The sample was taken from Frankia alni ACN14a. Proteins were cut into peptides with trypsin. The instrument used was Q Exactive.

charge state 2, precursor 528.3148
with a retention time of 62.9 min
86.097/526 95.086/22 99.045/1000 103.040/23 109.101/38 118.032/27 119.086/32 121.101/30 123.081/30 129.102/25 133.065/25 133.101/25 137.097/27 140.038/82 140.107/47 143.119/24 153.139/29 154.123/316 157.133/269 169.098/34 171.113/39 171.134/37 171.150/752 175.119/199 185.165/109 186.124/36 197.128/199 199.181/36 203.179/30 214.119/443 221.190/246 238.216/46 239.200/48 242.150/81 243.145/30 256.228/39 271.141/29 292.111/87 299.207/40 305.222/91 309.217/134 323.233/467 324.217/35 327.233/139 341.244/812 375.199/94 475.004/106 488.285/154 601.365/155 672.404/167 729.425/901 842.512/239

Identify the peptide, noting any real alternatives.
GGVIGALLAER - 0.99

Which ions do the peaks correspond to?
  729.425 y7+
  86.097 imm. L/I
  214.119 b3+
  842.512 y8+
  175.119 y1+
  672.404 y6+
  601.365 y5+
  488.285 y4+
  375.199 y3+
  242.150 IGA internal
  186.124 a3+